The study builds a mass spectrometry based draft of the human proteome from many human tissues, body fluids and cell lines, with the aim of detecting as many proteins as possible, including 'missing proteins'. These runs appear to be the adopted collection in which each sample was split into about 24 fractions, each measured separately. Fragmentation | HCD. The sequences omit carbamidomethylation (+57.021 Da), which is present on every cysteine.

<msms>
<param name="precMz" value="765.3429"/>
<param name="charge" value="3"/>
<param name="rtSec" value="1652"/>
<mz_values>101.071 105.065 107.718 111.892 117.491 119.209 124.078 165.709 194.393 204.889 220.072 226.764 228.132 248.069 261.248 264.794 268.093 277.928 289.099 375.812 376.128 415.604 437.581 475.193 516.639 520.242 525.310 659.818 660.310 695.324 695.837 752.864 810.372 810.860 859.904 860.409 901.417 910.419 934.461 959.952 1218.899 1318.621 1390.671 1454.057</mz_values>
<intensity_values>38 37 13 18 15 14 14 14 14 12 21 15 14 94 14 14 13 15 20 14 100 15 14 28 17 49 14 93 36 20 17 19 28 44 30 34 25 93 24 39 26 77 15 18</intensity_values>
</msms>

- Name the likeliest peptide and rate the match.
  SCQVTVDDAPASENTKAPEM(ox)K
Reliability: 99%

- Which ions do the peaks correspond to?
    376.13 b3
  248.07 b2
  910.42 y17 2+
  659.82 y12 2+
  1318.62 y12
  520.24 y4
  959.95 y18 2+
  101.07 Q immonium
  860.41 y16 2+ M+1
  859.90 y16 2+
  810.37 y15 2+
  475.19 b4
  901.42 y17-H2O 2+
  934.46 y8
  220.07 a2
  228.13 internal QV